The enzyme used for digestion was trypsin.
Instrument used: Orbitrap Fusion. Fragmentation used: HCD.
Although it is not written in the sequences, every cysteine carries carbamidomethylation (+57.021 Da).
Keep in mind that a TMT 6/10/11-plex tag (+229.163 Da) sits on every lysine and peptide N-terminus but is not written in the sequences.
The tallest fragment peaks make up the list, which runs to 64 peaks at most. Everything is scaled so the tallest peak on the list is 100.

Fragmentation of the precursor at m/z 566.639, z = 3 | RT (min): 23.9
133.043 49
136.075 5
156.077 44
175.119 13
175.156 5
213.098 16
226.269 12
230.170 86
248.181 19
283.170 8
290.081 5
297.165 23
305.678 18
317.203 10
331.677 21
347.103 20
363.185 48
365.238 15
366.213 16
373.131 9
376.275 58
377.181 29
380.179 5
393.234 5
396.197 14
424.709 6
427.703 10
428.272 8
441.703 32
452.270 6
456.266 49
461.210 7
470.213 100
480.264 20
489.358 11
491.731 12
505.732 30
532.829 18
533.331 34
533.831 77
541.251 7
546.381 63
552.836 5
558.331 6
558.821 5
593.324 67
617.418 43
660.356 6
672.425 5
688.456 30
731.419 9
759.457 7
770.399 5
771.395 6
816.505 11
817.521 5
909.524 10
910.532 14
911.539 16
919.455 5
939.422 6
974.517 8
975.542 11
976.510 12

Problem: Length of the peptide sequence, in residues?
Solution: 12 residues long.

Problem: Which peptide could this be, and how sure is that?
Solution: PEHCEGAAAGLK
Estimated confidence: 99%

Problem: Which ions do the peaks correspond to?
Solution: 470.213 -> b6++, 230.170 -> tag ion, 593.324 -> b3, 546.381 -> y3, 376.275 -> y1, 456.266 -> b2, 133.043 -> C(cam) immonium, 617.418 -> y4, 441.703 -> b5++, 505.732 -> b7++, 688.456 -> y5, 377.181 -> b4++, 297.165 -> b3++, 347.103 -> internal-CEG, 489.358 -> y2, 428.272 -> a2, 461.210 -> b6-H2O++, 541.251 -> b8++, 939.422 -> b6, 290.081 -> internal-CE

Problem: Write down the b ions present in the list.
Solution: b2, b3, b4, b5, b6, b7 and b8.